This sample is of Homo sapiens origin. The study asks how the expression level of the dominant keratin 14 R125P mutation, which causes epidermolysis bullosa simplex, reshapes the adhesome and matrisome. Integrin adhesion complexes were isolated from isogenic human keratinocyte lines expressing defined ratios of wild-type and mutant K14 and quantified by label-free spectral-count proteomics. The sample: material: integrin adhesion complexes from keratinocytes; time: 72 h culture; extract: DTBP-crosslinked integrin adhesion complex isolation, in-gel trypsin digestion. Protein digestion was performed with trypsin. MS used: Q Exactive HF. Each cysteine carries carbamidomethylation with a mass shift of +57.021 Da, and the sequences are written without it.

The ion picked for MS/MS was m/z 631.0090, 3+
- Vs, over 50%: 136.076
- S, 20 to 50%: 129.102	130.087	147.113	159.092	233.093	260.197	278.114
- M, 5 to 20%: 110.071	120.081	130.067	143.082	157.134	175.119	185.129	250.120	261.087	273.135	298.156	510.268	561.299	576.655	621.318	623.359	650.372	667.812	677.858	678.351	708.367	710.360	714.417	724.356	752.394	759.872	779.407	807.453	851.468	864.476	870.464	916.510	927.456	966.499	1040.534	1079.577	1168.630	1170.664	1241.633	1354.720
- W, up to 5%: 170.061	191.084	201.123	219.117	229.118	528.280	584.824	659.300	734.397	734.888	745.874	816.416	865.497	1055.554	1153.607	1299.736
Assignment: YNWKENLDRDIALLK [firm]
PTMs: none | Elemental formula: C86H135N23O25 | Theoretical neutral mass: 1889.9999 Da | Precursor error: +2.8 ppm | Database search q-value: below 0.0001 | Protein's organism: Bos taurus | Measured neutral mass: 1890.005 Da
Peak labels: y1-H2O at 129.102, y1-NH3 at 130.087, imm(Y) at 136.076, y1 at 147.113, internal-IA-CO at 157.134, imm(W) at 159.092, internal-IA at 185.129, internal-LD-CO at 201.123, internal-LD at 229.118, a2 at 250.120, y2 at 260.197, b2-NH3 at 261.087, b2 at 278.114, y14+++ at 576.655, y11++ at 650.372, b10-NH3++ at 659.300, b10++ at 667.812, y12++ at 714.417, b11++ at 724.356, b12++ at 759.872, y13++ at 807.453, b13++ at 816.416, y14++ at 864.476, y11 at 1299.736